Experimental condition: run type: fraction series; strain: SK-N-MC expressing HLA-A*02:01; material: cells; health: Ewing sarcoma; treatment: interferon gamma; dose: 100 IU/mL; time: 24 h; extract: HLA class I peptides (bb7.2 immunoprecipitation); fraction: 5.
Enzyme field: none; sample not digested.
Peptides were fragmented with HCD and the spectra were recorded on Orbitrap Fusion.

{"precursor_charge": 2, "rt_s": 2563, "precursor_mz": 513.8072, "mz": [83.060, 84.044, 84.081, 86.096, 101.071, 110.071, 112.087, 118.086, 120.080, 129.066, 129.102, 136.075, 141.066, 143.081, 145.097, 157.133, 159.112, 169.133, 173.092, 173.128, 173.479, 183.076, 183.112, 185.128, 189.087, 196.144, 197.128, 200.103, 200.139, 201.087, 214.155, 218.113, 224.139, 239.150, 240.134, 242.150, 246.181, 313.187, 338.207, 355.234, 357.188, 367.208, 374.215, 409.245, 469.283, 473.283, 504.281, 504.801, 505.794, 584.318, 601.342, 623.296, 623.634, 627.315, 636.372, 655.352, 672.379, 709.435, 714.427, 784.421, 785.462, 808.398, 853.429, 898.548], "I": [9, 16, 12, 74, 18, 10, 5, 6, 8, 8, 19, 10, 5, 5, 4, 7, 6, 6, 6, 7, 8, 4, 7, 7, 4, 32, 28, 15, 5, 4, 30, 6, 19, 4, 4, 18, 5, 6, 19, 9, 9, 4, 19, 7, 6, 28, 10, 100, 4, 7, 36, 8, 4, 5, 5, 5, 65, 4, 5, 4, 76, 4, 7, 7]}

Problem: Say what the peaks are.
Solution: precursor-H2O 2+ (504.801), y7 (785.462), Imm-L/I (86.096), y6 (672.379), y5 (601.342), a2 (214.155), y4 (473.283), b3-NH3 (338.207), b2-H2O (224.139), y3 (374.215), a1 (101.071), b2 (242.150), Imm-Q-NH3 (84.044), y2-H2O (200.103), y3-NH3 (357.188), b3 (355.234), y5-NH3 (584.318), y8 (898.548), LA-CO internal (157.133), b4-NH3 (409.245), LA internal (185.128), LAQ internal (313.187), b8 2+ (469.283), y2 (218.113), y6-NH3 (655.352), Imm-R-NH3 (112.087), b6-NH3 (636.372), y2-NH3 (201.087)

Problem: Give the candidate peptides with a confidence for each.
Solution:
1) QLLAQVRQA (high)